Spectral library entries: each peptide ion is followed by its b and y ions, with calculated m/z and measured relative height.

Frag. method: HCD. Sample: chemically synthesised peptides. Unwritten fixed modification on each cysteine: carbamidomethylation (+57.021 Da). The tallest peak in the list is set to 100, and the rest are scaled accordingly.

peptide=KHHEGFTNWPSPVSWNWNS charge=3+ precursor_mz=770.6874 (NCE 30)
952.945; 100 = b16^2 / 569.265; 63 = b9^2 / 759.368; 50 = b13^2 / 220.093; 47 = y2 / 1137.522; 46 = b9 / 951.443; 36 = b8
802.884; 31 = b14^2 / 895.924; 25 = b15^2 / 476.225; 24 = b8^2 / 661.307; 24 = b11^2 / 266.161; 20 = b2 / 1045.985; 18 = b17^2
617.791; 17 = b10^2 / 736.353; 17 = b6 / 406.172; 13 = y3 / 1321.607; 13 = b11 / 403.220; 11 = b3 / 106.050; 10 = y1
532.263; 10 = b4 / 837.400; 10 = b7 / 1173.532; 7 = y10 / 419.204; 6 = b7^2 / 709.834; 6 = b12^2 / 989.448; 6 = y8

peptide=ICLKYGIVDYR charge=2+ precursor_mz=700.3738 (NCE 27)
338.182; 100 = y2 / 885.446; 65 = y7 / 274.122; 45 = b2 / 722.383; 37 = y6 / 1062.565; 35 = b9 / 643.832; 33 = y10^2
1013.541; 27 = y8 / 1126.625; 24 = y9 / 387.206; 19 = b3 / 678.364; 16 = b5 / 563.816; 11 = y9^2 / 507.274; 8 = y8^2
552.278; 7 = y4 / 848.470; 6 = b7 / 515.301; 5 = b4 / 735.386; 5 = b6 / 665.362; 4 = y5 / 453.209; 3 = y3
1225.629; 3 = b10 / 947.538; 2 = b8

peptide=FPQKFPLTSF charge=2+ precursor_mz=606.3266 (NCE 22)
532.792; 100 = y9^2 / 253.118; 31 = y2 / 523.787; 29 = b9^2 / 959.535; 26 = b8 / 858.487; 19 = b7 / 564.303; 18 = y5
166.086; 17 = y1 / 967.525; 17 = y8 / 648.350; 16 = b5 / 480.271; 13 = b8^2 / 245.128; 11 = b2 / 354.166; 11 = y3
839.466; 10 = y7 / 501.282; 8 = b4 / 711.371; 7 = y6 / 1046.567; 7 = b9 / 484.266; 6 = y8^2 / 373.187; 5 = b3
1064.578; 5 = y9 / 429.747; 2 = b7^2 / 467.250; 2 = y4 / 745.403; 1 = b6

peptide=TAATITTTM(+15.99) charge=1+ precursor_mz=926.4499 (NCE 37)
173.092; 100 = b2 / 267.101; 80 = y2 / 244.129; 59 = b3 / 166.053; 54 = y1 / 345.177; 46 = b4 / 368.149; 10 = y3
458.261; 5 = b5 / 469.196; 5 = y4 / 559.309; 1 = b6

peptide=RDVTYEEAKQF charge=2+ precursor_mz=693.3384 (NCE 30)
610.799; 100 = b10^2 / 1092.532; 83 = b9 / 964.437; 71 = b8 / 893.400; 44 = b7 / 294.145; 30 = y2 / 764.357; 21 = b6
422.240; 15 = y3 / 635.315; 10 = b5 / 493.277; 8 = y4 / 472.251; 6 = b4 / 272.135; 4 = b2 / 166.086; 3 = y1
371.204; 3 = b3 / 447.204; 3 = b7^2 / 546.770; 3 = b9^2 / 622.320; 3 = y5 / 382.682; 2 = b6^2 / 482.722; 1 = b8^2
1015.473; 1 = y8

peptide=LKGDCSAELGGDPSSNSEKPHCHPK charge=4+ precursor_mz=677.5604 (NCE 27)
752.852; 100 = y13^2 / 867.387; 93 = y16^2 / 502.237; 51 = y13^3 / 861.377; 50 = b8 / 838.876; 32 = y15^2 / 923.929; 21 = y17^2
678.314; 17 = y5 / 602.269; 15 = b12^2 / 616.288; 14 = y17^3 / 431.192; 11 = b8^2 / 732.334; 11 = b7 / 810.365; 11 = y14^2
578.594; 10 = y16^3 / 1203.531; 10 = b12 / 704.325; 9 = y12^2 / 974.461; 9 = b9 / 661.297; 8 = b6 / 487.734; 7 = b9^2
540.579; 6 = y14^3 / 660.809; 6 = y11^2 / 617.293; 5 = y10^2 / 775.367; 5 = y6 / 988.450; 5 = y18^2 / 244.166; 4 = y2
516.245; 4 = b10^2 / 242.186; 3 = b2 / 559.586; 3 = y15^3 / 1031.483; 3 = b10 / 516.756; 2 = y8^2 / 541.255; 2 = y4
574.265; 2 = b5 / 1088.504; 2 = b11 / 366.671; 1 = b7^2 / 414.235; 1 = b4 / 452.235; 1 = y7^2 / 544.756; 1 = b11^2
822.685; 1 = y23^3